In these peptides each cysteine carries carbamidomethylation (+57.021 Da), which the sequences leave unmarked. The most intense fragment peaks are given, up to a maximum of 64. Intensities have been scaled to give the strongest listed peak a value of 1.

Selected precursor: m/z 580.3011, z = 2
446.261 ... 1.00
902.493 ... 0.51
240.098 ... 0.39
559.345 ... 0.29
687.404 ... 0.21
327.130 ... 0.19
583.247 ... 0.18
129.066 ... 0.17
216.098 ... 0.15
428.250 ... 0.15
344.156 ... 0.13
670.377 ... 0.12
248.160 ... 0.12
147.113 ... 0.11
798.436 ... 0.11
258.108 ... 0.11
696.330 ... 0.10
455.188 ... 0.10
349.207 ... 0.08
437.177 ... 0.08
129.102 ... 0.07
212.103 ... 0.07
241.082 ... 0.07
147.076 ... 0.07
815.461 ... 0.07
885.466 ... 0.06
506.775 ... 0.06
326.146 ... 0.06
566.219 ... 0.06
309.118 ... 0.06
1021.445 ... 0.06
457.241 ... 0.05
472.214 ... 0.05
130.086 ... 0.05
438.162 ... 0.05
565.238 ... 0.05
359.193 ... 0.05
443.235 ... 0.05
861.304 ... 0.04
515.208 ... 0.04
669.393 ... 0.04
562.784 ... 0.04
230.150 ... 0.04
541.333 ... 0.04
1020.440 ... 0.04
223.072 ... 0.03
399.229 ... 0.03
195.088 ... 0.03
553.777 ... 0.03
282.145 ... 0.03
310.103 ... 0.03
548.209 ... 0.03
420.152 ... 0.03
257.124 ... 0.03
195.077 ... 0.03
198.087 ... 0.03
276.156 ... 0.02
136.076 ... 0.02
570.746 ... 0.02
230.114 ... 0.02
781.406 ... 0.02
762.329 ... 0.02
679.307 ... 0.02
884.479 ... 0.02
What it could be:
1) EQSQQLPTTK - 99%
Formula: C48H82N14O19 | Error: -0.4 ppm | Share of listed intensity explained: 80% | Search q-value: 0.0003 | Source protein: GDP-mannose transporter (VRG4, Q5A477) | Protein positions: 362-371 | Species: Candida albicans | Observed mass: 1158.588 Da | Order not shown by the fragments: E1-Q2
Peaks accounted for: 129.102 = y1-H2O, 130.086 = y1-NH3, 147.113 = y1, 198.087 = internal-QS-H2O, 216.098 = internal-QS, 230.114 = a2, 230.150 = y2-H2O, 240.098 = b2-H2O, 241.082 = b2-NH3, 248.160 = y2, 257.124 = internal-QQ, 258.108 = b2, 326.146 = internal-QSQ-H2O, 327.130 = b3-H2O, 344.156 = internal-QSQ, 349.207 = y3, 399.229 = y7-H2O^2+, 428.250 = y4-H2O, 443.235 = y8-NH3^2+, 446.261 = y4, 455.188 = b4-H2O, 457.241 = internal-SQQL, 472.214 = internal-QSQQ, 506.775 = y9-H2O^2+, 541.333 = y5-H2O, 559.345 = y5, 583.247 = b5-H2O, 669.393 = y6-H2O, 670.377 = y6-NH3, 687.404 = y6, 696.330 = b6-H2O, 798.436 = y7-NH3, 815.461 = y7, 884.479 = y8-H2O, 885.466 = y8-NH3, 902.493 = y8

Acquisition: The origin of the sample is Candida albicans. Sample conditions: strain: SC5314; material: biofilm-derived extracellular vesicles; medium: RPMI 1640 with HEPES; time: 48 h biofilm growth. Digest: trypsin. MS/MS acquired on Q Exactive HF.